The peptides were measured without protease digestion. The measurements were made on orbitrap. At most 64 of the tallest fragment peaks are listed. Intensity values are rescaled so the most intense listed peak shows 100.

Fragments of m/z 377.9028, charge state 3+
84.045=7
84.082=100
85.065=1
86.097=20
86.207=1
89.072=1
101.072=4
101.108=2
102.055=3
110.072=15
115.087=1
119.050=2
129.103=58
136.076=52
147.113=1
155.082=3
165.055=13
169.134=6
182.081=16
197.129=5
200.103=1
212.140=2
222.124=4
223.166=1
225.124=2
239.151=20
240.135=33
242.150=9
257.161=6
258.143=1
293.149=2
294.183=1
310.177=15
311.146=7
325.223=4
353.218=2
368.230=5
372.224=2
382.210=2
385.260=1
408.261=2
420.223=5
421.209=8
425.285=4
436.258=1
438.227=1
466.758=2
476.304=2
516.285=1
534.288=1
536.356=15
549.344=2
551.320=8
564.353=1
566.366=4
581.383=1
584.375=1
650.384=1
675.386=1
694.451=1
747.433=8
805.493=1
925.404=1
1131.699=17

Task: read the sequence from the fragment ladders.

The precursor has m/z 377.9028 and charge 3+, which gives a neutral mass of 1130.687 Da.

y series, read from the C-terminus, beginning at water plus a proton (19.018):
y1 182.081: +163.063 = Y
y2 310.177: +128.096 = K
y3 438.227: +128.050 = Q
y4 551.320: +113.093 = L/I
y5 650.384: +99.064 = V
y6 747.433: +97.049 = P
Last y ion to whole peptide (MH+): 384.26 = residues not identified by this step

In the b series, reading runs from the N-terminus and begins at a proton (1.007):
b2 257.161: +256.154 = a gap that fits K + Q (order open)
b3 385.260: +128.099 = K
b5 581.383: +196.123 = a gap that fits P + V (order open)
b6 694.451: +113.068 = L/I
Mass difference, last b ion to MH+ minus H2O: 419.23 = residues not identified by this step

What the steps support is <gap 256.154>KPVLQKY; they leave the rest open. L stands for leucine or isoleucine, which have the same mass.

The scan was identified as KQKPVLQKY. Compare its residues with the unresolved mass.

256.154 = KQ (calculated 256.154)
Total: 1130.681 Da calculated, 1130.687 Da from the precursor.

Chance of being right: 99%
Fragment assignments: [(84.045, "imm(Q-NH3)"), (84.082, "imm(K-NH3)"), (86.097, "imm(L/I)"), (101.072, "imm(Q)"), (101.108, "a1"), (136.076, "imm(Y)"), (182.081, "y1"), (239.151, "b2-H2O"), (240.135, "b2-NH3"), (257.161, "b2"), (293.149, "y2-NH3"), (310.177, "y2"), (325.223, "int. KPV"), (368.230, "b3-NH3"), (372.224, "precursor-NH3^3"), (385.260, "b3"), (420.223, "y3-H2O"), (421.209, "y3-NH3"), (438.227, "y3"), (534.288, "y4-NH3"), (551.320, "y4"), (564.353, "b5-NH3"), (566.366, "int. PVLQK"), (581.383, "b5"), (650.384, "y5"), (694.451, "b6"), (747.433, "y6"), (805.493, "b7-NH3")]